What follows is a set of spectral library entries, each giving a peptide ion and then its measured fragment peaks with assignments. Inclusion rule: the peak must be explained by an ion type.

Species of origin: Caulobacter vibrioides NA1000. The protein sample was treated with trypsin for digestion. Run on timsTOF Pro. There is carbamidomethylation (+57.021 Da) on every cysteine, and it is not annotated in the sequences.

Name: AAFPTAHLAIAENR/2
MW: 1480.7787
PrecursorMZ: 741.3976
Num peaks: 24
245.127 2 int. FP
252.135 3 int. PTA-H2O
270.143 2 int. PTA
272.136 3 b3-H2O
289.158 7 y2
407.202 4 int. PTAH
489.240 11 y4
497.774 1 y9++
498.280 1 y9++ M+1
541.270 1 b6-H2O
591.319 3 int. PTAHLA
602.318 5 y5
661.354 2 y12-H2O++
670.357 14 y12++
673.361 21 y6
696.337 5 b7
705.873 2 y13++
732.893 4 parent-NH3++
786.447 19 y7
923.504 17 y8
993.549 4 b10
1174.623 4 y11-H2O
1192.642 69 y11
1481.786 100 parent
Estimated confidence: very high

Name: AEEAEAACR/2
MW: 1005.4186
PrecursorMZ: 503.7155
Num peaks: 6
477.220 18 y4
589.248 12 y5-NH3
606.268 100 y5
677.299 69 y6
806.344 45 y7
918.373 10 y8-NH3
Estimated confidence: very high